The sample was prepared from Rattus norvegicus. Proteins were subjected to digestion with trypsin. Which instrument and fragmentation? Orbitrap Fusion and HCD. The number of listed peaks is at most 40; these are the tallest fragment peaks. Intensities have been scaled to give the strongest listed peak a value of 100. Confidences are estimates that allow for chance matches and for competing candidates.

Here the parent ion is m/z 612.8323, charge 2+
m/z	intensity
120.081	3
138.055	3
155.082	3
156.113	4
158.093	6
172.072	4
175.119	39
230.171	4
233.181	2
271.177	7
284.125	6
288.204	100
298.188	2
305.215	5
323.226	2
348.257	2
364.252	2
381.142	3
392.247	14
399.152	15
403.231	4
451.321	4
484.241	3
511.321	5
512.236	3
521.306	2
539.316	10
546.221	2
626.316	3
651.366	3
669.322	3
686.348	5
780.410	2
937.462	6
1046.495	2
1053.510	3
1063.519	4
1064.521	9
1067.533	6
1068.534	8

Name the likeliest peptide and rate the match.
(tmtpro)-SFPGEDIR
Posterior probability: 0.98
Competing matches: none found

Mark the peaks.
175.119 (y1); 288.204 (y2); 403.231 (y3); 686.348 (y6); 392.247 (b1); 539.316 (b2); 937.462 (b6); 158.093 (y1-NH3); 271.177 (y2-NH3); 669.322 (y6-NH3); 521.306 (b2-H2O); 364.252 (a1); 511.321 (a2); 155.082 (int. PG); 284.125 (int. PGE); 399.152 (int. PGED); 512.236 (int. PGEDI); 120.081 (immonium F); 305.215 (intact tag)

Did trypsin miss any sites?
None present.